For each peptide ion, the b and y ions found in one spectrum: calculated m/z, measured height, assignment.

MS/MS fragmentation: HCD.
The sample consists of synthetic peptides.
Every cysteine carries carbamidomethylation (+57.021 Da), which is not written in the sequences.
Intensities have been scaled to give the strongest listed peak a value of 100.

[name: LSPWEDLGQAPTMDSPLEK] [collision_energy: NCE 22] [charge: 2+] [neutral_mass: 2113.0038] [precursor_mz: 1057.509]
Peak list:
147.113 ... 2 = y1
486.292 ... 6 = y4
573.324 ... 7 = y5
613.298 ... 4 = b5
688.351 ... 3 = y6
728.325 ... 3 = b6
841.409 ... 9 = b7
898.430 ... 4 = b8
957.451 ... 100 = y17²⁺
1000.967 ... 6 = y18²⁺
1017.492 ... 32 = y9
1026.489 ... 11 = b9
1088.529 ... 18 = y10
1097.526 ... 19 = b10
1216.588 ... 6 = y11
1273.609 ... 16 = y12
1295.627 ... 3 = b12
1386.693 ... 4 = y13
1426.667 ... 2 = b13
1501.720 ... 5 = y14
1541.694 ... 2 = b14
1628.726 ... 2 = b15
//

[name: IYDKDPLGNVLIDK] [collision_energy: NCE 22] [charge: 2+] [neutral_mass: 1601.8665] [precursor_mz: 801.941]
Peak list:
147.113 ... 16 = y1
262.140 ... 22 = y2
277.155 ... 10 = b2
375.224 ... 14 = y3
392.182 ... 14 = b3
488.308 ... 11 = y4
520.277 ... 20 = b4
558.290 ... 6 = b10²⁺
587.376 ... 2 = y5
606.353 ... 28 = y11²⁺
614.832 ... 7 = b11²⁺
635.304 ... 84 = b5
663.867 ... 51 = y12²⁺
671.374 ... 3 = b12²⁺
701.419 ... 2 = y6
728.888 ... 4 = b13²⁺
732.356 ... 2 = b6
745.398 ... 28 = y13²⁺
758.441 ... 13 = y7
845.440 ... 8 = b7
871.525 ... 3 = y8
902.462 ... 2 = b8
968.578 ... 100 = y9
1016.505 ... 1 = b9
1083.604 ... 46 = y10
1115.573 ... 7 = b10
1228.657 ... 9 = b11
1326.726 ... 11 = y12
1341.741 ... 13 = b12
1456.768 ... 12 = b13
//

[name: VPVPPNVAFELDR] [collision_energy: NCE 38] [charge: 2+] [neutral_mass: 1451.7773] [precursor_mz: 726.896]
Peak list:
175.119 ... 31 = y1
197.128 ... 72 = b2
290.146 ... 2 = y2
296.197 ... 6 = b3
393.250 ... 4 = b4
403.230 ... 12 = y3
530.775 ... 24 = y9²⁺
532.273 ... 9 = y4
579.301 ... 100 = y10²⁺
679.341 ... 24 = y5
750.378 ... 40 = y6
849.446 ... 21 = y7
963.489 ... 28 = y8
1060.542 ... 59 = y9
1157.595 ... 65 = y10
1256.663 ... 13 = y11
1353.716 ... 2 = y12
//

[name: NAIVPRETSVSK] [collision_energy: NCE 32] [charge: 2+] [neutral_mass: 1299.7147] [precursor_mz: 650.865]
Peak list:
147.113 ... 33 = y1
186.087 ... 58 = b2
234.145 ... 52 = y2
299.171 ... 73 = b3
398.240 ... 5 = b4
452.248 ... 12 = y8²⁺
501.783 ... 5 = y9²⁺
558.325 ... 19 = y10²⁺
593.843 ... 10 = y11²⁺
650.336 ... 25 = y6
903.489 ... 100 = y8
968.516 ... 18 = b9
1002.558 ... 65 = y9
1067.584 ... 35 = b10
1115.642 ... 40 = y10
1154.616 ... 17 = b11
//

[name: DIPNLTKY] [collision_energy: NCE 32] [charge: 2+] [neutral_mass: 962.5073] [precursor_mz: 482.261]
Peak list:
182.081 ... 40 = y1
229.118 ... 15 = b2
310.176 ... 27 = y2
368.205 ... 100 = y6²⁺
411.224 ... 24 = y3
524.308 ... 20 = y4
638.351 ... 34 = y5
735.404 ... 66 = y6
782.441 ... 10 = b7
//

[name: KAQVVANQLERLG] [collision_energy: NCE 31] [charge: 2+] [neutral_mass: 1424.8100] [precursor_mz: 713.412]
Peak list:
200.139 ... 13 = b2
328.198 ... 25 = b3
345.224 ... 20 = y3
427.266 ... 32 = b4
474.267 ... 17 = y4
526.335 ... 22 = b5
587.351 ... 20 = y5
597.372 ... 15 = b6
613.846 ... 5 = y11²⁺
619.354 ... 25 = b11²⁺
675.896 ... 20 = b12²⁺
715.410 ... 15 = y6
829.453 ... 32 = y7
900.490 ... 80 = y8
999.558 ... 100 = y9
1081.600 ... 5 = b10
1098.627 ... 50 = y10
1226.685 ... 28 = y11
1297.722 ... 45 = y12
//